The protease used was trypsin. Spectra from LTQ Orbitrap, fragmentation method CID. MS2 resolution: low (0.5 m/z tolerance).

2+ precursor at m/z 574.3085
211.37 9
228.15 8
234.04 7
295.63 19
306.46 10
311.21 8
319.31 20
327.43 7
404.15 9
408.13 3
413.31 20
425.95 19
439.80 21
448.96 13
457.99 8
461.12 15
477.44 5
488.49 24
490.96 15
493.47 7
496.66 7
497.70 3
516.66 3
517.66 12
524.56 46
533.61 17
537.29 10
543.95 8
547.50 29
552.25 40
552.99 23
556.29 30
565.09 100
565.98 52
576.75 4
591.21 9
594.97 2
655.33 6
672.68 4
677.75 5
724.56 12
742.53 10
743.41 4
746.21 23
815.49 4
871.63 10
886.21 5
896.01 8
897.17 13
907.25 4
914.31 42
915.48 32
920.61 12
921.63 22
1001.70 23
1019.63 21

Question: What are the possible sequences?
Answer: ARPTGTASTASK (confidence 95%)

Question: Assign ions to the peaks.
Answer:
  228.15 b2
  234.04 y2
  408.13 b4-H2O
  425.95 b4
  565.09 precursor-H2O^2+
  655.33 b7
  914.31 b10

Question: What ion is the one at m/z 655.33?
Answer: m/z 655.33: b7, the first 7 residues (ARPTGTA), charge 1+.

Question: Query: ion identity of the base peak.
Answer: The peak at m/z 565.09 is the ion precursor-H2O^2+, which here means the whole peptide after loss of water.